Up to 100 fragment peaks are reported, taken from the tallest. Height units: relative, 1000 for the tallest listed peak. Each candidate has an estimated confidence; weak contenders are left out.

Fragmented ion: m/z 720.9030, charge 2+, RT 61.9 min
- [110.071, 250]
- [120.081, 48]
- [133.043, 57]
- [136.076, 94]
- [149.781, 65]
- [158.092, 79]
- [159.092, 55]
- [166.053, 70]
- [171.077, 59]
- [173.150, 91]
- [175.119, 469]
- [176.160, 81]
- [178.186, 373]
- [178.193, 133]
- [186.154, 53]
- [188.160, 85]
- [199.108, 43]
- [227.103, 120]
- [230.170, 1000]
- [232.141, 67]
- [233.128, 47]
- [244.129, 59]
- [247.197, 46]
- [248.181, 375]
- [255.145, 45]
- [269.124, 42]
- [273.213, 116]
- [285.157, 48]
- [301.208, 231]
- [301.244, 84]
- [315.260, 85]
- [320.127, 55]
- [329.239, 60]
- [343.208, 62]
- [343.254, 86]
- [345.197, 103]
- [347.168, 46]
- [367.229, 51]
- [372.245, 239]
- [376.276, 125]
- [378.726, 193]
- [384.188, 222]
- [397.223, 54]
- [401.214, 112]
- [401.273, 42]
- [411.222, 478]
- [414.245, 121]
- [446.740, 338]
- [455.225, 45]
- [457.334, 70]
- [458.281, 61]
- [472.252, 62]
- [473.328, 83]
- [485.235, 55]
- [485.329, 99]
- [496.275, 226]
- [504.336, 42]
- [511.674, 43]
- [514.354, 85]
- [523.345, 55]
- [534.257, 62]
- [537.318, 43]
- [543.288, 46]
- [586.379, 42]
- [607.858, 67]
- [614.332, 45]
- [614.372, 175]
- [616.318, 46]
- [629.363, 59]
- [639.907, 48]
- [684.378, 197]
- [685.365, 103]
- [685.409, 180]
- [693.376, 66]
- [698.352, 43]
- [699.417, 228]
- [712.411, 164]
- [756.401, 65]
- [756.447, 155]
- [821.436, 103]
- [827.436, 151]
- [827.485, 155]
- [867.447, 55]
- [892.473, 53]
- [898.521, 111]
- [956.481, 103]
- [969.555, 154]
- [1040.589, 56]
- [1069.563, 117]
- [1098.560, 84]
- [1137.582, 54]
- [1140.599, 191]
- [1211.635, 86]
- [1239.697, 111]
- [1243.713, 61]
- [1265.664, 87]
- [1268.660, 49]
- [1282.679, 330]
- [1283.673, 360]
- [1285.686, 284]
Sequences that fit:
* [TMT6plex]-AALEAAAAAAPER (99%)
Modified residues: a TMT 6/10/11-plex tag on the N-terminus
Elemental formula: C59[13C]4H106N17[15N]O20
Precursor mass error: -1.4 ppm
Explained intensity: 38%
Backbone bonds with an ion: 11 of 12
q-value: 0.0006
Order not fixed by the main ion series: P11-E12
Annotation: 158.092 y1-NH3 | 175.119 y1 | 230.170 tag ion | 273.213 a1 | 285.157 internal AAAA | 301.208 b1 | 372.245 b2 | 384.188 y3-NH3 | 401.214 y3 | 455.225 y4-NH3 | 457.334 a3 | 472.252 y4 | 485.329 b3 | 543.288 y5 | 586.379 a4 | 614.332 y6 | 614.372 b4 | 685.365 y7 | 685.409 b5 | 756.401 y8 | 756.447 b6 | 827.436 y9 | 827.485 b7 | 898.521 b8 | 956.481 y10 | 969.555 b9 | 1040.589 b10 | 1069.563 y11 | 1140.599 y12

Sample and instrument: Species of origin: Homo sapiens. Peptides were produced with trypsin as the protease. Acquisition: HCD on Q Exactive.